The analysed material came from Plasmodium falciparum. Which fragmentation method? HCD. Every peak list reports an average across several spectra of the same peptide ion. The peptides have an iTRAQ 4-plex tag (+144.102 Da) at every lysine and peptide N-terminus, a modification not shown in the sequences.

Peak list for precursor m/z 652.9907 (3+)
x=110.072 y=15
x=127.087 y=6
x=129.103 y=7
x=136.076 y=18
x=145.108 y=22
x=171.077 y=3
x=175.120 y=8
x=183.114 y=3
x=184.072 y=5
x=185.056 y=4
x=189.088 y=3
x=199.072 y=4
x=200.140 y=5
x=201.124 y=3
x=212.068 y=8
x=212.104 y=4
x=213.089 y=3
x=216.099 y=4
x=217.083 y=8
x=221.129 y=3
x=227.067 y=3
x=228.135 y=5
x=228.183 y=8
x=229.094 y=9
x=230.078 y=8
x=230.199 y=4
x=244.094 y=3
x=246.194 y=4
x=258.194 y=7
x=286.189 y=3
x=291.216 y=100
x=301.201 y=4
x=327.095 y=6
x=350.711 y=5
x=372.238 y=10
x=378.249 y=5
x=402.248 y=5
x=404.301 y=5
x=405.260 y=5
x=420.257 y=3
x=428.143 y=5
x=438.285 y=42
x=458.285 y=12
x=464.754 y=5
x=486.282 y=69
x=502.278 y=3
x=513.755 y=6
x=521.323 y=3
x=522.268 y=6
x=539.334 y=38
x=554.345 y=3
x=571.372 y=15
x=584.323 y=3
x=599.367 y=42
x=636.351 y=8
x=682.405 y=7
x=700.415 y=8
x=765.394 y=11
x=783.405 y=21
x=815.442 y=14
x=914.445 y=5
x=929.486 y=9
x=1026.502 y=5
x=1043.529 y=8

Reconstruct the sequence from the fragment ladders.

The precursor sits at m/z 652.9907 with charge 3+, so the neutral mass is 1955.950 Da.

The y-ion series, read from the C-terminus, with a start of 19.018 (water plus a proton):
y1 291.216: +272.198 = K(+144.10)
y2 438.285: +147.069 = F
y3 539.334: +101.049 = T
y5 783.405: +244.071 = tentatively D + E, or M(+15.99) + P, order unknown
y6 914.445: +131.040 = M
From the last y ion up to MH+: 1042.51 = unidentified residues

In the b series, reading runs from the N-terminus and begins at a proton (1.007):
b1 258.194: +257.187 = L/I with the terminal +144.10
b2 372.238: +114.044 = N
b3 486.282: +114.044 = N
b4 599.367: +113.085 = L/I
b5 700.415: +101.048 = T
b6 815.442: +115.027 = D
b7 929.486: +114.044 = N
b8 1043.529: +114.043 = N

These singly charged ions give only part of the sequence: LNNLTDNNM<244.071>TFK. L = Leu or Ile.

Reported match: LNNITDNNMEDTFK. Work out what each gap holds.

244.071 = ED (calculated 244.070)
Its calculated mass is 1955.950 Da, and the precursor gives 1955.950.

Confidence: 0.99
Matched peaks:
- 145.108: whole tag
- 189.088: internal TD-CO
- 199.072: internal TD-H2O
- 200.140: internal NI-CO
- 217.083: internal TD
- 228.135: internal NI
- 229.094: internal NN
- 230.078: internal DN
- 230.199: a1
- 258.194: b1
- 291.216: y1
- 372.238: b2
- 438.285: y2
- 458.285: a3
- 486.282: b3
- 521.323: y3-H2O
- 539.334: y3
- 571.372: a4
- 599.367: b4
- 636.351: y4-H2O
- 682.405: b5-H2O
- 700.415: b5
- 765.394: y5-H2O
- 783.405: y5
- 815.442: b6
- 914.445: y6
- 929.486: b7
- 1026.502: b8-NH3
- 1043.529: b8